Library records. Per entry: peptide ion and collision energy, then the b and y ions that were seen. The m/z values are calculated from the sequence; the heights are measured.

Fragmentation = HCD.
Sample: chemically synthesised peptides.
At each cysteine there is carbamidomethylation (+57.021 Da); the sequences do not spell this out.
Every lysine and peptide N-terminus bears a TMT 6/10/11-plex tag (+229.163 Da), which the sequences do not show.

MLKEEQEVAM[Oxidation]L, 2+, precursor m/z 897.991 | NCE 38
279.137	6	y2
350.174	2	y3
361.211	7	b1
474.295	4	b2
545.323	14	b5++
609.352	21	b6++
673.873	100	b7++
723.407	48	b8++
758.926	33	b9++
831.553	2	b3
832.444	2	b10++
960.595	3	b4
1089.638	4	b5
1217.696	4	b6
1346.739	8	b7
1445.807	3	b8

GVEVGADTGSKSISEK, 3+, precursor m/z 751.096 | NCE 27
287.192	2	b1
376.276	12	y1
386.260	8	b2
515.303	11	b3
575.366	2	y6++
592.350	10	y3
614.371	7	b4
618.882	4	y7++
647.393	5	y8++
697.916	100	y9++
705.434	3	y4
730.411	17	b11++
755.430	4	y10++
773.927	9	b12++
790.948	4	y11++
792.466	6	y5
819.459	20	y12++
830.470	11	b13++
857.457	32	b7
868.993	16	y13++
933.515	8	y14++
938.507	9	b15++

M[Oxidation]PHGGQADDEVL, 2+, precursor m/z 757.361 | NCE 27
231.170	2	y2
377.206	3	b1
427.213	3	b6++
462.732	6	b7++
520.245	12	b8++
520.736	3	y10++
577.759	21	b9++
611.317	5	b3
642.280	100	b10++
668.339	1	b4
691.814	76	b11++
725.360	34	b5
853.419	2	b6
924.456	1	b7
1137.517	2	y11
1283.552	1	b10

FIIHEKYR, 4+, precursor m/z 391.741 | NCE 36
175.119	21	y1
321.185	14	y5+++
338.182	4	y2
348.224	17	y3++
370.736	2	b4++
377.239	100	b1
409.594	1	b6+++
412.745	51	y4++
435.258	1	b5++
481.274	73	y5++
490.323	70	b2
537.817	12	y6++
594.359	4	y7++
603.407	20	b3
695.440	1	y3
824.483	3	y4